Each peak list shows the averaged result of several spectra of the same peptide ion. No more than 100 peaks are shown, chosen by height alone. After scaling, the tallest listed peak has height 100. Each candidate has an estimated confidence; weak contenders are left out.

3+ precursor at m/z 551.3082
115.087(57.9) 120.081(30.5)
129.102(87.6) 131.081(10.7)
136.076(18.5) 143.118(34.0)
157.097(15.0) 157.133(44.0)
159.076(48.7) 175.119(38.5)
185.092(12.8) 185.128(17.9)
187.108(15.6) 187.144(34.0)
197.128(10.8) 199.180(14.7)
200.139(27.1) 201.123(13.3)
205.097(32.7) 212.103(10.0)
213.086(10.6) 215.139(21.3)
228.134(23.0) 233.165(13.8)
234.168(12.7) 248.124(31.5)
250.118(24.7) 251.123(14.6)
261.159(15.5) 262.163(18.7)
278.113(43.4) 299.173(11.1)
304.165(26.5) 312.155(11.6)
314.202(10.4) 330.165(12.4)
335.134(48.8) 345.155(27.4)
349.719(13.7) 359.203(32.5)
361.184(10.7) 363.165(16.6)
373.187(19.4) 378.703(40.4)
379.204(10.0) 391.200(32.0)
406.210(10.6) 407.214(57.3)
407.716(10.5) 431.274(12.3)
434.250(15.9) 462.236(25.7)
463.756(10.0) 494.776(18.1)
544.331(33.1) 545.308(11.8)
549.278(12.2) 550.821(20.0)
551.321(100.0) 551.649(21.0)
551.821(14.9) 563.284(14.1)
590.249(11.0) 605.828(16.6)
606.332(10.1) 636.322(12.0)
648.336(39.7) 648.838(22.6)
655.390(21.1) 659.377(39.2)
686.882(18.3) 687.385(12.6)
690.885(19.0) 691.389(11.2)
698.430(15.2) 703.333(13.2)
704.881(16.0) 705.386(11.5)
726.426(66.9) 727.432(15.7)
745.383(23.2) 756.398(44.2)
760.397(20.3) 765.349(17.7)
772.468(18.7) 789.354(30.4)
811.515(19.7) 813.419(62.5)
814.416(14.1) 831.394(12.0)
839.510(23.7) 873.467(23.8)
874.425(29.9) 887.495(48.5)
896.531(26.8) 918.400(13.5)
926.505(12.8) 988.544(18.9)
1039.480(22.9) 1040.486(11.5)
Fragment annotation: 563.28 b9++ | 648.34 b11++ +IG | 704.88 b12++ +I | 545.31 p-H2O+++ | 120.08 imm. F | 648.84 b11++ 13C | 705.39 b12++ 13C
Peptide call: KIRFPEHC[Carbamidomethyl]GIGIKP
Reliability: 90%
Modifications: carbamidomethylation on C8; Molecular formula: C75H122N22O18S; Theoretical neutral mass: 1650.9028 Da; Intensity explained: 6%; Bond coverage: 3 of 13; Order not shown by the fragments: K1-G9, I10-G11, K13-P14

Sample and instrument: This one is from Escherichia coli. Dissociation method: HCD.